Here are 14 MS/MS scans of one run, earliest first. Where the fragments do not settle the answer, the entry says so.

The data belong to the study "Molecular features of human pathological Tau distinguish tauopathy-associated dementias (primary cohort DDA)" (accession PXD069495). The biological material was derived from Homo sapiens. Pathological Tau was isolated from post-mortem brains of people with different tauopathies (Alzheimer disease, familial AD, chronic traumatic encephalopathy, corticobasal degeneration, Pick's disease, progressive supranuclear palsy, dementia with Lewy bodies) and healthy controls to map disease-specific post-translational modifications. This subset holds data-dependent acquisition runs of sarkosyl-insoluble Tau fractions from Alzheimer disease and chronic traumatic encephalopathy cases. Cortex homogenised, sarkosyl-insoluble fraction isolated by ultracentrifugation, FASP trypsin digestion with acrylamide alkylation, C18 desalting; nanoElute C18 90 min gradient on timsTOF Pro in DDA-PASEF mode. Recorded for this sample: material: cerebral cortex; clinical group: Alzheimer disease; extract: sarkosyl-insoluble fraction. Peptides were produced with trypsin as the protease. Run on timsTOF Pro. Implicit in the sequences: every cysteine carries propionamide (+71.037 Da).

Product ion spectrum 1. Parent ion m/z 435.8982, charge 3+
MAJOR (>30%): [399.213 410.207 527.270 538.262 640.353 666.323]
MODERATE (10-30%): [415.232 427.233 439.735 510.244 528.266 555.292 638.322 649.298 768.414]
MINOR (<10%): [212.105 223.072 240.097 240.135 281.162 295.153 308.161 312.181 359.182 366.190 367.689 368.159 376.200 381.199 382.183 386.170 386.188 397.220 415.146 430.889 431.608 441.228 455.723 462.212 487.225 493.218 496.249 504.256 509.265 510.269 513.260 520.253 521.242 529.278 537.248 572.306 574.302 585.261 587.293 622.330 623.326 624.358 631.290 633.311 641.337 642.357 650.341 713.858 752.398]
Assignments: 312.181 is y_2 +HR, 399.213 is y_3 +S, 527.270 is y_4 +Q, 640.353 is y_5 +I, 768.414 is y_6 +Q, 504.256 is y_8^2+ +E[Dehydrated]Q, 410.207 is b_4, 538.262 is b_5 +Q, 666.323 is b_6 +Q, 295.153 is y_2-NH3, 381.199 is y_3-H2O, 382.183 is y_3-NH3, 509.265 is y_4-H2O, 510.244 is y_4-NH3, 623.326 is y_5-NH3, 376.200 is y_6-NH3^2+, 439.735 is y_7-H2O^2+, 281.162 is b_3-H2O, 520.253 is b_5-H2O, 521.242 is b_5-NH3, 649.298 is b_6-NH3, 510.269 is a_5, 212.105 is internal-E[Dehydrated]Q-CO, 240.097 is internal-E[Dehydrated]Q, 368.159 is internal-E[Dehydrated]QQ
Possible sequences:
1. QAVE[Dehydrated]QQIQSHR - 65%

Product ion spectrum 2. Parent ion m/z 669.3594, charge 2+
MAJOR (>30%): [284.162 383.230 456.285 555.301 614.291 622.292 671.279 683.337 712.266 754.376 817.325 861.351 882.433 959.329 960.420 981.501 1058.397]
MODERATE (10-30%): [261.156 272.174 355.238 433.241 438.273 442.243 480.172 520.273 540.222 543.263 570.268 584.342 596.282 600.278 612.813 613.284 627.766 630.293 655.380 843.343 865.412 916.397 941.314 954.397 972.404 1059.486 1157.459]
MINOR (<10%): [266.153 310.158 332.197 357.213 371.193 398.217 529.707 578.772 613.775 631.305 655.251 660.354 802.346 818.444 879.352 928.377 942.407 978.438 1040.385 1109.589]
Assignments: 261.156 is y_3 +GGK, 332.197 is y_4 +A, 433.241 is y_5 +T, 520.273 is y_6 +S, 683.337 is y_7 +Y, 754.376 is y_8 +A, 882.433 is y_9 +Q, 981.501 is y_10 +V, 1109.589 is y_11 +K, 555.301 is y_11^2+, 612.813 is y_12^2+ +D, 357.213 is b_3 +LDK, 456.285 is b_4 +V, 584.342 is b_5 +Q, 655.380 is b_6 +A, 818.444 is b_7 +Y, 865.412 is y_9-NH3, 438.273 is b_4-H2O, 660.354 is parent-H2O^2+
Possible sequences:
1. LDKVQAYSTAGGK - 99%

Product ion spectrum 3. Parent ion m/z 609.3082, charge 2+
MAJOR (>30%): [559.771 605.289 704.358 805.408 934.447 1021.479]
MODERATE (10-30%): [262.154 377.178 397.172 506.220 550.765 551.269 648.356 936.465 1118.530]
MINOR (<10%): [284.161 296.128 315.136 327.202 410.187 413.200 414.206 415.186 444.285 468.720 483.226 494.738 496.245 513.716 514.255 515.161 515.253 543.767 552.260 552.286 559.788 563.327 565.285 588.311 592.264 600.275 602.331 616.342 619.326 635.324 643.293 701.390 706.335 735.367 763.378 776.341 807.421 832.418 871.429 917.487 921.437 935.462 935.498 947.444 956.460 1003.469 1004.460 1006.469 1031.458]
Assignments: 262.154 is y_2 +SR, 377.178 is y_3 +D, 506.220 is y_4 +E, 605.289 is y_5 +V, 704.358 is y_6 +V, 805.408 is y_7 +T, 934.447 is y_8 +E, 1021.479 is y_9 +S, 1118.530 is y_10 +P, 559.771 is y_10^2+, 284.161 is b_3 +VPS, 413.200 is b_4 +E, 514.255 is b_5 +T, 956.460 is b_9, 1003.469 is y_9-H2O, 1004.460 is y_9-NH3, 550.765 is y_10-H2O^2+, 496.245 is b_5-H2O, 415.186 is internal-PSET, 551.269 is y_10-H2O^2+ 13C
Possible sequences:
1. VPSETVVEDSR - 99%

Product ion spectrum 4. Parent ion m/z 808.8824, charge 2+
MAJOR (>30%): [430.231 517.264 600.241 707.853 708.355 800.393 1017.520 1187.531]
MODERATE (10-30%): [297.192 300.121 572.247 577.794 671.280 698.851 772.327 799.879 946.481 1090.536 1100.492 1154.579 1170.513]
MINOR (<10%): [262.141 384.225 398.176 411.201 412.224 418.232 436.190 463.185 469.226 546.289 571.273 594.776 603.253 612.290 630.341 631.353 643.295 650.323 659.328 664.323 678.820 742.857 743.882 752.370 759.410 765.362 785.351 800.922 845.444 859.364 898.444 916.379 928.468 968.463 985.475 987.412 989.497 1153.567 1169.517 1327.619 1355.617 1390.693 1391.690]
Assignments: 262.141 is y_2 +KD, 430.231 is y_4 +PA, 517.264 is y_5 +S, 630.341 is y_6 +L, 845.444 is y_9 +SGA, 946.481 is y_10 +T, 1017.520 is y_11 +A, 1154.579 is y_12 +H, 577.794 is y_12^2+, 659.328 is y_13^2+ +Y, 707.853 is y_14^2+ +P, 765.362 is y_15^2+ +D, 300.121 is b_3 +SDP, 463.185 is b_4 +Y, 600.241 is b_5 +H, 671.280 is b_6 +A, 772.327 is b_7 +T, 859.364 is b_8 +S, 916.379 is b_9 +G, 987.412 is b_10 +A, 1100.492 is b_11 +L, 1187.531 is b_12 +S, 1355.617 is b_14 +PA, 412.224 is y_4-H2O, 928.468 is y_10-H2O, 650.323 is y_13-H2O^2+, 698.851 is y_14-H2O^2+, 1169.517 is b_12-H2O, 572.247 is a_5, 799.879 is parent-H2O^2+, 297.192 is internal-PAK, 384.225 is internal-SPAK, 708.355 is y_14^2+ 13C, 1170.513 is b_12-H2O 13C
Possible sequences:
1. SDPYHATSGALSPAKD - 99%

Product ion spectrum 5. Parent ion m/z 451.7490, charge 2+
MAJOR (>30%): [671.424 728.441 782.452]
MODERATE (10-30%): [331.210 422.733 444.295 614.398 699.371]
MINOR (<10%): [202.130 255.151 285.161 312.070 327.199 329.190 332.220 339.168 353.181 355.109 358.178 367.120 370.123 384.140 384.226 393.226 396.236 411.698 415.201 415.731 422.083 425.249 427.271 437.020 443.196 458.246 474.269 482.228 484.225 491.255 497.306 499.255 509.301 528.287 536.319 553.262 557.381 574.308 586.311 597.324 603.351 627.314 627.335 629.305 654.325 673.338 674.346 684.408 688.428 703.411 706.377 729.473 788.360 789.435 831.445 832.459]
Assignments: 331.210 is y_3 +GVR, 444.295 is y_4 +L, 557.381 is y_5 +L, 614.398 is y_6 +G, 671.424 is y_7 +G, 728.441 is y_8 +G, 629.305 is b_7, 427.271 is y_4-NH3
Possible sequences:
1. CGGGLLGVR - 99%

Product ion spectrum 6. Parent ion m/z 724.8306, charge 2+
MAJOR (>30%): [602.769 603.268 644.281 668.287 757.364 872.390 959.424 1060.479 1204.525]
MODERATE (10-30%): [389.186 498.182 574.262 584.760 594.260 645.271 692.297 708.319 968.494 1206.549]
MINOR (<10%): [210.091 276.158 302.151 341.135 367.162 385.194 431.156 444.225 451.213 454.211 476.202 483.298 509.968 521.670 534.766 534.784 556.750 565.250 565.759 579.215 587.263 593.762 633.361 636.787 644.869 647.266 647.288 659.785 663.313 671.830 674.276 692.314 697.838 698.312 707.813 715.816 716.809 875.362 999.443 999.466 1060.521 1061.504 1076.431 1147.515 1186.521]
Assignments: 276.158 is y_2 +EK, 587.263 is y_4 +HC, 644.281 is y_5 +G, 757.364 is y_6 +L, 872.390 is y_7 +D, 959.424 is y_8 +S, 1060.479 is y_9 +T, 1147.515 is y_10 +S, 574.262 is y_10^2+, 1204.525 is y_11 +G, 602.769 is y_11^2+, 668.287 is y_12^2+ +M, 302.151 is b_3 +LMG, 389.186 is b_4 +S, 692.297 is b_7 +TSD, 999.466 is b_10 +LGH, 565.250 is y_10-H2O^2+, 1186.521 is y_11-H2O, 593.762 is y_11-H2O^2+, 594.260 is y_11-NH3^2+, 659.785 is y_12-NH3^2+, 674.276 is b_7-H2O, 715.816 is parent-H2O^2+, 603.268 is y_11^2+ 13C
Possible sequences:
1. LMGSTSDLGHCEK - 99%

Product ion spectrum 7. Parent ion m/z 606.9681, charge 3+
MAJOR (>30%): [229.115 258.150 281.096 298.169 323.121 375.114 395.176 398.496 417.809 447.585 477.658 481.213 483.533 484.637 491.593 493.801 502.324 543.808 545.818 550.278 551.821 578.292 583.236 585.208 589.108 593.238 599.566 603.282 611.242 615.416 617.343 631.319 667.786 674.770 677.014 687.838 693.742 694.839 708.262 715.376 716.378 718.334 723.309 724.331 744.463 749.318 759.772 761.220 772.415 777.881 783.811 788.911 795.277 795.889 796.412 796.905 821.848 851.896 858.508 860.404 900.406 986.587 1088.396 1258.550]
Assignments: 502.324 is y_4, 615.416 is y_5 +I, 858.508 is y_7 +DQ, 986.587 is y_8 +K, 493.801 is y_8^2+, 795.889 is y_13^2+, 860.404 is y_14^2+ +E, 229.115 is b_2 +VE, 258.150 is y_2-H2O, 851.896 is y_14-NH3^2+
Possible sequences:
1. VENEDMN[Deamidated]KDQILLEK - 50%
2. VEN[Deamidated]EDMNKDQILLEK - 25%

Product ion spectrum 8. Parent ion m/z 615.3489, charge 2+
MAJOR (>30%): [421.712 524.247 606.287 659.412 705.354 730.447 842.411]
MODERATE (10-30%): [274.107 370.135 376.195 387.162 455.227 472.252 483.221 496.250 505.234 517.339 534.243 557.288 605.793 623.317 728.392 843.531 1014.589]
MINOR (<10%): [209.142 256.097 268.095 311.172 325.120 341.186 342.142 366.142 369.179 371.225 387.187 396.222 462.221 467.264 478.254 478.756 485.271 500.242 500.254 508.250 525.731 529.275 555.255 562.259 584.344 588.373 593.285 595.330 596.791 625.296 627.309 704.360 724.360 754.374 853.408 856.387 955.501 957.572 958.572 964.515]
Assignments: 517.339 is y_5, 588.373 is y_6 +A, 659.412 is y_7 +A, 730.447 is y_8 +A, 843.531 is y_9 +I, 957.572 is y_10 +N, 1014.589 is y_11 +G, 387.162 is b_5, 500.242 is b_6 +I, 370.135 is b_5-NH3, 483.221 is b_6-NH3, 625.296 is b_8-NH3, 853.408 is b_11-H2O, 472.252 is a_6
Possible sequences:
1. SGAGNIAAATGLVK - 99%

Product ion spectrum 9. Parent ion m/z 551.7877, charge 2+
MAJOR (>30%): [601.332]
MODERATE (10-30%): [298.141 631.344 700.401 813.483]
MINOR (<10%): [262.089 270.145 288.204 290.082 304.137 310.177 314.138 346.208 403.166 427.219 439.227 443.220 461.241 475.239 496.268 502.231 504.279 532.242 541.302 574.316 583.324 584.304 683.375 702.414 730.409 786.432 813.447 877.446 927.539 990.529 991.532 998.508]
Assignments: 288.204 is y_2 +IR, 504.279 is y_4 +SE, 601.332 is y_5 +P, 700.401 is y_6 +V, 813.483 is y_7 +L, 290.082 is b_2 +DC, 403.166 is b_3 +L, 502.231 is b_4 +V, 583.324 is y_5-H2O, 584.304 is y_5-NH3, 683.375 is y_6-NH3, 262.089 is a_2, 314.138 is internal-PSE, 427.219 is internal-PSEI
Possible sequences:
1. DCLVPSEIR - 99%

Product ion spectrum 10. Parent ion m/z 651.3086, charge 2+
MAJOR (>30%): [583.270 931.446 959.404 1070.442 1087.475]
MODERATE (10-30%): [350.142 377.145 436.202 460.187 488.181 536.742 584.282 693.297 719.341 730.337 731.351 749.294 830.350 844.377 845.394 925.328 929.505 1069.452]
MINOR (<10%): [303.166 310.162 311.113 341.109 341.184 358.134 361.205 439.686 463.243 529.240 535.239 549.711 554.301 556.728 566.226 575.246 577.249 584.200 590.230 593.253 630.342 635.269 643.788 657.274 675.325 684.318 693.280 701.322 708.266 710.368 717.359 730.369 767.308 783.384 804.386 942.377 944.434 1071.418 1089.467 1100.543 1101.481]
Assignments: 436.202 is y_4, 583.270 is y_5 +F, 730.337 is y_6 +F, 844.377 is y_7 +N, 959.404 is y_8 +N[Deamidated], 1087.475 is y_9 +Q, 719.341 is b_6, 303.166 is y_3-H2O, 942.377 is y_8-NH3, 1069.452 is y_9-H2O, 1070.442 is y_9-NH3, 535.239 is y_9-H2O^2+, 701.322 is b_6-H2O, 358.134 is internal-QN[Deamidated]N, 377.145 is internal-N[Deamidated]NF
Possible sequences:
1. TIQN[Deamidated]NFFDSSK - 98%

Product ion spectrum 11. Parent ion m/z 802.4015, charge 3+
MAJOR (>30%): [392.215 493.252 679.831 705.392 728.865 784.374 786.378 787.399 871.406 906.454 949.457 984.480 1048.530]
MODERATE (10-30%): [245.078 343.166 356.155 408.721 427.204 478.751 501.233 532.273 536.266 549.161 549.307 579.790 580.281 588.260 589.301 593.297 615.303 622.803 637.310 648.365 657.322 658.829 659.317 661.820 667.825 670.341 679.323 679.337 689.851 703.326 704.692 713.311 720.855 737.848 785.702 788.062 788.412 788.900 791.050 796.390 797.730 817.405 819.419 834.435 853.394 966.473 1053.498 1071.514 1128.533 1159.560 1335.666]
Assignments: 392.215 is y_4, 549.307 is y_5 +R[Deamidated], 648.365 is y_6 +V, 705.392 is y_7 +G, 834.435 is y_8 +E, 949.457 is y_9 +D, 1048.530 is y_10 +V, 667.825 is y_13^2+ +GTQ, 493.252 is b_4, 580.281 is b_5 +S, 637.310 is b_6 +G, 784.374 is b_7 +F, 871.406 is b_8 +S, 984.480 is b_9 +L, 1071.514 is b_10 +S, 536.266 is b_10^2+, 1128.533 is b_11 +G, 615.303 is b_12^2+ +T, 679.323 is b_13^2+ +Q, 728.865 is b_14^2+ +V, 786.378 is b_15^2+ +D, 532.273 is y_5-NH3, 817.405 is y_8-NH3, 408.721 is y_8-H2O^2+, 1159.560 is y_11-NH3, 579.790 is y_11-H2O^2+, 658.829 is y_13-H2O^2+, 659.317 is y_13-NH3^2+, 853.394 is b_8-H2O, 427.204 is b_8-H2O^2+, 966.473 is b_9-H2O, 1053.498 is b_10-H2O, 796.390 is parent-H2O^3+, 245.078 is internal-DE
Possible sequences:
1. NLHQSGFSLSGTQVDEGVR[Deamidated]SASK - 90%

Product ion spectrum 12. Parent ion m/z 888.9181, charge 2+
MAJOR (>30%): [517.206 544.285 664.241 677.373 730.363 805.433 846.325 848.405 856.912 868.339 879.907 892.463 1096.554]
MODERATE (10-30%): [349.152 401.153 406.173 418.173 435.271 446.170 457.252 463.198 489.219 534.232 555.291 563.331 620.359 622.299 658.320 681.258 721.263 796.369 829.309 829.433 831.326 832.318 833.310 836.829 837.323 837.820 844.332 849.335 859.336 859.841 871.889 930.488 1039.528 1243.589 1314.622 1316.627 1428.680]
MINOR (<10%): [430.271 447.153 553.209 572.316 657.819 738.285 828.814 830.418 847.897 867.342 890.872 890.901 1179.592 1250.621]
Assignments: 435.271 is y_3 +FLR, 563.331 is y_4 +Q, 620.359 is y_5 +G, 677.373 is y_6 +G, 805.433 is y_7 +Q, 892.463 is y_8 +S, 1039.528 is y_9 +F, 1096.554 is y_10 +G, 1243.589 is y_11 +M[Oxidation], 622.299 is y_11^2+, 1314.622 is y_12 +A, 657.819 is y_12^2+, 1428.680 is y_13 +N, 796.369 is y_14^2+ +Y, 349.152 is b_3 +QGY, 463.198 is b_4 +N, 534.232 is b_5 +A, 681.258 is b_6 +M[Oxidation], 738.285 is b_7 +G, 1179.592 is y_11-CH4SO, 1250.621 is y_12-CH4SO, 446.170 is b_4-NH3, 517.206 is b_5-NH3, 664.241 is b_6-NH3, 721.263 is b_7-NH3, 867.342 is b_8-H2O, 868.339 is b_8-NH3, 856.912 is parent-CH4SO^2+, 879.907 is parent-H2O^2+, 406.173 is internal-GYNA
Possible sequences:
1. QGYNAM[Oxidation]GFSQGGQFLR - 99%

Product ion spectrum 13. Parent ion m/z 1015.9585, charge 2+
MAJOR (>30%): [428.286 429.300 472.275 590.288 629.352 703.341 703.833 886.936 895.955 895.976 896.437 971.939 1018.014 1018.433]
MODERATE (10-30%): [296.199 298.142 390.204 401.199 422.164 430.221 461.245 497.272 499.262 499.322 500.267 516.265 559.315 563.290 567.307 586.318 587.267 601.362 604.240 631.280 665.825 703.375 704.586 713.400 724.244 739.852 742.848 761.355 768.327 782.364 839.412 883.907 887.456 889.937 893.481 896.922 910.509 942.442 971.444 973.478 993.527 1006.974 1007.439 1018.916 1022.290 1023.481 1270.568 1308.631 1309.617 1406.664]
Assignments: 390.204 is y_3 +QSR, 590.288 is y_5 +AE, 703.375 is y_6 +L, 1270.568 is y_11, 631.280 is b_6, 883.907 is y_16-H2O^2+
Possible sequences:
1. M[Oxidation]PAISDQDMSAYLAEQSR at M+2 - 30%
2. MP[Oxidation]AISDQDMSAYLAEQSR at M+2 - 5%

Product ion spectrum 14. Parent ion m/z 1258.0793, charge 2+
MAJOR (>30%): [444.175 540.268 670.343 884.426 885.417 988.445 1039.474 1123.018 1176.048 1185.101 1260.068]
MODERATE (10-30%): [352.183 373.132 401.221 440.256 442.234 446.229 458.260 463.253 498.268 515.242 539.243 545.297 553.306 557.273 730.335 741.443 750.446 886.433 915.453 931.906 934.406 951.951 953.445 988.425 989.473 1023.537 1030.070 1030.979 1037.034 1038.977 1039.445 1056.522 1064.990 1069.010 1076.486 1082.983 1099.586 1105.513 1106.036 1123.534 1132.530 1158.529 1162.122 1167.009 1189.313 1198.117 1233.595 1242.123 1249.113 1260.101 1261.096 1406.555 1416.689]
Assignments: 352.183 is y_3 +VSF, 540.268 is y_5 +TS, 884.426 is y_8 +CGI, 444.175 is b_4, 1039.445 is b_9, 931.906 is b_16^2+, 988.445 is b_17^2+ +I, 1038.977 is b_18^2+ +T, 730.335 is y_13-NH3^2+, 539.243 is b_5-H2O, 934.406 is b_8-H2O, 1123.018 is b_20-H2O^2+, 1167.009 is b_21-NH3^2+, 401.221 is internal-IIC
Possible sequences:
1. ADQELMTYSHDNIICGITSVSF - 55%